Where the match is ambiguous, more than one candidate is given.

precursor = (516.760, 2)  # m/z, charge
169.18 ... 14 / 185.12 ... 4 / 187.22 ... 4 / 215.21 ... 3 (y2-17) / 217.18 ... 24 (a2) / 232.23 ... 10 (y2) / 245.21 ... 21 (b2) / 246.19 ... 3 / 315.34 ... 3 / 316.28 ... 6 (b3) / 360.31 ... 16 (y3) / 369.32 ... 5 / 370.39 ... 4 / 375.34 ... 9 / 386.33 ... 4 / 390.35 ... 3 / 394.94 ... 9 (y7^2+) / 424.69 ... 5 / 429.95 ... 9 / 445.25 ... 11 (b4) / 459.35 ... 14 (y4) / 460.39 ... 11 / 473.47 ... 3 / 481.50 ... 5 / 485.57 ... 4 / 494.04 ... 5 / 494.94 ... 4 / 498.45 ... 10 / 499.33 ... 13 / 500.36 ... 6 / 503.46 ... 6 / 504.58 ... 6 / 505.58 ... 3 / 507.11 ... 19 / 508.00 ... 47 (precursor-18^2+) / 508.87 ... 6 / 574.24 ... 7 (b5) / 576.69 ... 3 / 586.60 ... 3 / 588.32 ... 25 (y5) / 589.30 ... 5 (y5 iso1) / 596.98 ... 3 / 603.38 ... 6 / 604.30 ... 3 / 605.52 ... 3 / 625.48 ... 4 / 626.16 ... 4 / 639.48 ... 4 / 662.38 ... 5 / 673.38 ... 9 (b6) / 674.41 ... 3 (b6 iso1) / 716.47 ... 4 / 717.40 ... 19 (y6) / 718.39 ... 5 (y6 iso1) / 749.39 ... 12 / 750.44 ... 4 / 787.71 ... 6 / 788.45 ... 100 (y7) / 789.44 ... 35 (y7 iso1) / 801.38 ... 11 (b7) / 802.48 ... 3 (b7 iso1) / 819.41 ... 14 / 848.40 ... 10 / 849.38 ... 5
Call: LMAEEVQGR
Est. probability: 0.99
Competing matches: none found
Calculated monoisotopic mass: 1031.5070 Da; Bonds covered: 6 of 8; Order not shown by the fragments: L1-M2, G8-R9

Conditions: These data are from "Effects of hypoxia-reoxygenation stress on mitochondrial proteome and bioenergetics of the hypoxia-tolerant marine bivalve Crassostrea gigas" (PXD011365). organism=Magallana gigas. Recorded for this sample: material: gill mitochondria; extract: phosphoprotein-enriched mitochondrial proteins. Digestion protease: trypsin. MS2 resolution: low (0.5 m/z tolerance).